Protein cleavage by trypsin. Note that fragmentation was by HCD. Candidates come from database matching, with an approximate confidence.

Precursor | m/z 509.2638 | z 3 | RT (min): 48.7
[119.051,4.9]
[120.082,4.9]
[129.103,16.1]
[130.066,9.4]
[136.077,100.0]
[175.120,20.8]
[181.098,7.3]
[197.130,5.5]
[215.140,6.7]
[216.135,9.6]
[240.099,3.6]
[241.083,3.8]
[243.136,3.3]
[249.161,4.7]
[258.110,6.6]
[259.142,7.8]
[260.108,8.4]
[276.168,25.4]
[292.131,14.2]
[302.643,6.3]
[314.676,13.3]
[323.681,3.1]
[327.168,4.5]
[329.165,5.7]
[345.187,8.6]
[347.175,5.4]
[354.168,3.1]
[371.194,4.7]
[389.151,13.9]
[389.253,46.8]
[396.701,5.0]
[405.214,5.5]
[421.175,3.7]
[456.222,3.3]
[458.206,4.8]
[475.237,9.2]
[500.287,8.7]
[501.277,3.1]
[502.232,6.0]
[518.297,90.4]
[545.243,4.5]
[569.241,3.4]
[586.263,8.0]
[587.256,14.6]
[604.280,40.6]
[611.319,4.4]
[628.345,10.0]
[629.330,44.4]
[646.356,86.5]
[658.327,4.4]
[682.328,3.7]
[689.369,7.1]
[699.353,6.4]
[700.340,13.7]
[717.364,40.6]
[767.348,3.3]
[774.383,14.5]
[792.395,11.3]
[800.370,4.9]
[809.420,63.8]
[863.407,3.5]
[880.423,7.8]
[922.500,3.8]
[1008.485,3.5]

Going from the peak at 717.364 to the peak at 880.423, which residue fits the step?
A difference of 163.059 is observed; it matches tyrosine (Y), residue mass 163.063.

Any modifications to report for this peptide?
The answer is no.

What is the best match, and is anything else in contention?
SKMQEIYQELTR
Chance of being right: 0.99

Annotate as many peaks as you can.
136.08 is imm. Y | 175.12 is y1 | 197.13 is internal-LT-H2O | 215.14 is internal-LT | 216.14 is b2 | 240.10 is internal-QE-H2O | 243.14 is internal-EI | 258.11 is internal-QE | 259.14 is y2-NH3 | 260.11 is internal-MQ | 276.17 is y2 | 292.13 is internal-YQ | 302.64 is b5^2 | 314.68 is y5-H2O^2 | 323.68 is y5^2 | 329.17 is b3-H2O | 347.18 is b3 | 371.19 is internal-QEI | 389.15 is internal-MQE | 389.25 is y3 | 396.70 is y6-NH3^2 | 405.21 is y6^2 | 421.18 is internal-YQE | 458.21 is b4-NH3 | 475.24 is b4 | 500.29 is y4-H2O | 518.30 is y4 | 586.26 is b5-H2O | 587.26 is b5-NH3 | 604.28 is b5 | 628.35 is y5-H2O | 629.33 is y5-NH3 | 646.36 is y5 | 689.37 is a6 | 699.35 is b6-H2O | 700.34 is b6-NH3 | 717.36 is b6 | 792.40 is y6-NH3 | 809.42 is y6 | 863.41 is b7-NH3 | 880.42 is b7 | 922.50 is y7 | 1008.49 is b8

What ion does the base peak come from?
m/z 136.077: imm. Y, the immonium ion of tyrosine.

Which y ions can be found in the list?
y1, y2, y3, y4, y5, y6 and y7.

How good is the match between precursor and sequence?
With a calculated m/z of 509.2608, the error comes to +5.9 ppm.

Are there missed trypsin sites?
It contains 1, located after K2.